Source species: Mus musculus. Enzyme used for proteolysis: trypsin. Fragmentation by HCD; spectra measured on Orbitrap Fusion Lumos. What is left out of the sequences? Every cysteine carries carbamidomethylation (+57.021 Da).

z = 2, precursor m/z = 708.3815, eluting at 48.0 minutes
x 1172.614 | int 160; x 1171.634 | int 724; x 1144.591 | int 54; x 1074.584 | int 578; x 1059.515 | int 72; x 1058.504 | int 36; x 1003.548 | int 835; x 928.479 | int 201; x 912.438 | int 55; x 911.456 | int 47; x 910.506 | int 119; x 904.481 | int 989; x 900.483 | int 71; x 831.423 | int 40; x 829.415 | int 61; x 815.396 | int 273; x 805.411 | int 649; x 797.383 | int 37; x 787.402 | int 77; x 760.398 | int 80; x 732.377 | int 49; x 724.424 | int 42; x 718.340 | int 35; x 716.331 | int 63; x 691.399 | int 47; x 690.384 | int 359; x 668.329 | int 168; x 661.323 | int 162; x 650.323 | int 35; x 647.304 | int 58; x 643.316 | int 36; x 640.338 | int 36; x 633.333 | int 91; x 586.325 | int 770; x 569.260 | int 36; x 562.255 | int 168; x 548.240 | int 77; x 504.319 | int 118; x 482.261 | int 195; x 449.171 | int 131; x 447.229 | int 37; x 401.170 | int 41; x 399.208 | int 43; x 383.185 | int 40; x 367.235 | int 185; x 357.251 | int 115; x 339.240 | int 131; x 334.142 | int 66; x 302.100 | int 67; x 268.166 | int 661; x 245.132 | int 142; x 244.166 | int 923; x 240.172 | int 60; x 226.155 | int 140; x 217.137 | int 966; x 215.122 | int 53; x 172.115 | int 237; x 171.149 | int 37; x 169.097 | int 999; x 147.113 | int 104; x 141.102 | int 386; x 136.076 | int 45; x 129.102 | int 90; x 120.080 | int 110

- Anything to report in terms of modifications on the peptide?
  No, there is none to report.

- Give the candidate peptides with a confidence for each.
    MIPAVVDGEFLPK 99%

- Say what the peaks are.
  147.11  y1+ +K
244.17  y2+ +P
357.25  y3+ +L
504.32  y4+ +F
690.38  y6+ +GE
805.41  y7+ +D
904.48  y8+ +V
1003.55  y9+ +V
1074.58  y10+ +A
1171.63  y11+ +P
586.33  y11++
245.13  b2+ +MI
912.44  b9+
1059.52  b10+ +F
1172.61  b11+ +L
129.10  y1-H2O+
226.16  y2-H2O+
339.24  y3-H2O+
787.40  y7-H2O+
217.14  a2+
141.10  int. PA-CO
169.10  int. PA
268.17  int. PAV
302.10  int. DGE
334.14  int. GEF
367.24  int. PAVV
401.17  int. VDGE
449.17  int. DGEF
482.26  int. PAVVD
120.08  immonium F

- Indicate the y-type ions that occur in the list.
  y1, y2, y3, y4, y6, y7, y8, y9, y10 and y11.